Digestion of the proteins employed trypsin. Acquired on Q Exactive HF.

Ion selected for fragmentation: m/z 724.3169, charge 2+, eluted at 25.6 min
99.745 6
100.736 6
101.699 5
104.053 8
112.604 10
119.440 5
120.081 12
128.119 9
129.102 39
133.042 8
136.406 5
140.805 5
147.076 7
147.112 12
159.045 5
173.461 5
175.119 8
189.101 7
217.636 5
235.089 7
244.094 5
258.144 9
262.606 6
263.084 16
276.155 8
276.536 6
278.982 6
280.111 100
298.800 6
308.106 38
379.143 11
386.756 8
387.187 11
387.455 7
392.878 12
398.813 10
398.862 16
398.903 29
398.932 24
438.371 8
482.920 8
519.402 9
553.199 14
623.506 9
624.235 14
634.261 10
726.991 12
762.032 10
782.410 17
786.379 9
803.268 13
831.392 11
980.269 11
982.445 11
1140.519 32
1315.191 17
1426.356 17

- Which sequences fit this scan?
  * C[+57.0215]FAGDDHQIQEK: 99%

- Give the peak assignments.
  y(1) 147.112; y(2) 276.155; y(6) 782.410; y(10) 1140.519; b(2) 308.106; b(3) 379.143; b(7) 803.268; y(1)-H2O 129.102; y(2)-H2O 258.144; y(3)-NH3 387.187; a(1) 133.042; a(2) 280.111; internal AGD 244.094; Imm-F 120.081